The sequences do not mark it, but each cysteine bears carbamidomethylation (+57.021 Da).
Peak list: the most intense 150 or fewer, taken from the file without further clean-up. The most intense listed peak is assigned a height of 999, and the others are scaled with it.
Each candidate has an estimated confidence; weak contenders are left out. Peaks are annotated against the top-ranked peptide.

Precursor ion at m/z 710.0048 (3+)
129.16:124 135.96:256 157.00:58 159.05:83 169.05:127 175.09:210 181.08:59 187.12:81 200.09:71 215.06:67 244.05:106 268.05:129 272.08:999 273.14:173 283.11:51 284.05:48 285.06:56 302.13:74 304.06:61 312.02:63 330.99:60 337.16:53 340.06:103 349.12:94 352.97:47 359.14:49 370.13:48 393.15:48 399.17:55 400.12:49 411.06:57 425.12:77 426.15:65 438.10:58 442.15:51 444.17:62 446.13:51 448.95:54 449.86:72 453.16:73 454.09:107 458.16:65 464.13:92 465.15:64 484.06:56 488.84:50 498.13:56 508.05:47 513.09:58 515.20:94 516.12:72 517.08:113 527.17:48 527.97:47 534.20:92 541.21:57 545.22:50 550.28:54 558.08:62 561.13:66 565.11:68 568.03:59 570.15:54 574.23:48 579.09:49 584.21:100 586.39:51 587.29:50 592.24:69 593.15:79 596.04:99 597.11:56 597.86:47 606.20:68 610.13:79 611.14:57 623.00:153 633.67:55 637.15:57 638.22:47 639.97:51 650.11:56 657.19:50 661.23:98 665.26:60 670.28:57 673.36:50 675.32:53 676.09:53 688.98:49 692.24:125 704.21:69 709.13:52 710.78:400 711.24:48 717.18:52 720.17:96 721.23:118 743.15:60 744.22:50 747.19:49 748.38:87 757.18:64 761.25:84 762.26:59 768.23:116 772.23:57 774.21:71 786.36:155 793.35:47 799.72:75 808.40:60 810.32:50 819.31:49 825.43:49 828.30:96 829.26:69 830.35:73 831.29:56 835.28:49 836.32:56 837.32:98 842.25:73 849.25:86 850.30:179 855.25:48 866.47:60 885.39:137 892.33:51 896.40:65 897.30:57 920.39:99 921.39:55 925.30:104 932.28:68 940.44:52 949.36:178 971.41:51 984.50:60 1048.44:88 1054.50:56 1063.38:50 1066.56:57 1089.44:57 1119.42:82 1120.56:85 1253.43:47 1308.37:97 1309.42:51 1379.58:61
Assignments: 175.09 is y1 +R | 272.08 is y2 +P | 187.12 is b2 +EG | 721.23 is b7 | 835.28 is b8 +N | 169.05 is b2-H2O | 920.39 is b16-NH3^2+ or b16-H2O^2+ | 135.96 is imm(Y) | 159.05 is imm(W)
Potential peptides: {"EGYQATANWHQGVLWDPR": "90%"}
Mods: none
Elemental formula: C96H134N28O28
Calculated monoisotopic mass: 2126.9922 Da
Mass error: +0.2 ppm
Bond coverage: 5 of 17
Protein match: Tocopherol cyclase (Tery_1802, Q114L4)
Stretches of unproven order: E1-G2, Y3-A7, W9-D16

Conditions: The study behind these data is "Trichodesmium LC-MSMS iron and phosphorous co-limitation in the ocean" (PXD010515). Taxonomy: Trichodesmium erythraeum IMS101. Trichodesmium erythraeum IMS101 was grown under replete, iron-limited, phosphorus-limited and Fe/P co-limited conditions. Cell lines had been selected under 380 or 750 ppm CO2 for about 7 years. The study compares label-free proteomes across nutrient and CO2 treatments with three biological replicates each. Sample conditions: strain: IMS101. Digestion protease: trypsin. These spectra were measured on Orbitrap Fusion. Expect fragment mass errors of up to 0.5 m/z.